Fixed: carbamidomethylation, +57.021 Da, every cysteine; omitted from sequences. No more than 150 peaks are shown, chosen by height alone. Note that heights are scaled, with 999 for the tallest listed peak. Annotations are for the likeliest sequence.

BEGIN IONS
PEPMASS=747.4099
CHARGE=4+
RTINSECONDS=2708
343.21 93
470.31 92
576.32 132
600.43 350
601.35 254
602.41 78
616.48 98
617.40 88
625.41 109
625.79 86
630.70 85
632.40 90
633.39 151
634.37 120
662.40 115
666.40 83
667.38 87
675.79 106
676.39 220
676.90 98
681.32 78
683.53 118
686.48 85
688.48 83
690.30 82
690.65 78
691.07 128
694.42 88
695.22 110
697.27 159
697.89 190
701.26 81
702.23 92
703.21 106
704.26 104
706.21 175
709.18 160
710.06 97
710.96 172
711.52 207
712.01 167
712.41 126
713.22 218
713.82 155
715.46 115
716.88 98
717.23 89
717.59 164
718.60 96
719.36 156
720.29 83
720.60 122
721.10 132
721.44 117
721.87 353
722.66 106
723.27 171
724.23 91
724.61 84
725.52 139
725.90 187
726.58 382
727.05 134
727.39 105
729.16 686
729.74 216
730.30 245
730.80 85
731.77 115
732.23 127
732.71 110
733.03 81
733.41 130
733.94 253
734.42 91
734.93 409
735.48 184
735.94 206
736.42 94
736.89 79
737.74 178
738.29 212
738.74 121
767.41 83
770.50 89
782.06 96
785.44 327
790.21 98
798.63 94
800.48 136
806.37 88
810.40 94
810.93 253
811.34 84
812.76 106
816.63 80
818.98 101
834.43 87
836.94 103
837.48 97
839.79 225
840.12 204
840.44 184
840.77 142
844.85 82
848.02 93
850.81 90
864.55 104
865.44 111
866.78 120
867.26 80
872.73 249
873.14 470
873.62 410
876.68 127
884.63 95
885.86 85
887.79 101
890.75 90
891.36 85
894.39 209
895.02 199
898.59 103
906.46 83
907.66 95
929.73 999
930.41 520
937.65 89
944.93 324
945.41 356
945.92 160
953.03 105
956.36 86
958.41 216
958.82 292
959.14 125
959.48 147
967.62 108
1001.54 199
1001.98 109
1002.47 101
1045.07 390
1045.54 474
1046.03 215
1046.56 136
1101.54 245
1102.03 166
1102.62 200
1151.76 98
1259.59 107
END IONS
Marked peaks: 632.40 = y5 | 873.62 = y7 +KI | 836.94 = y14++ | 945.41 = y16++ +TD | 1001.54 = y17++ +L | 1045.54 = y18++ +S | 734.93 = y19+++ +I | 873.14 = y23+++ | 929.73 = y25+++ +GL | 470.31 = b5 | 686.48 = b7 +TD | 785.44 = b8 +V | 898.59 = b9 +I
Possible identities:
1) ISGLVTDVISLTDSVQELENKIEKVEK [90%]
Modifications: none; Formula: C130H224N32O47; Precursor error: -0.6 ppm; Measured neutral mass: 2985.610 Da

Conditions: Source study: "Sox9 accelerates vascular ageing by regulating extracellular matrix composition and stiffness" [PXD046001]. Sample organism: Homo sapiens. Conditions of this sample: strain: primary aortic vascular smooth muscle cells; material: decellularized extracellular matrix; genotype: Sox9 overexpression; treatment: EGFP-CMV-Sox9 adenovirus; cell state: young (early passage). Protein cleavage by trypsin. Data acquired on Orbitrap Fusion Lumos. MS2 resolution: low (0.5 m/z tolerance).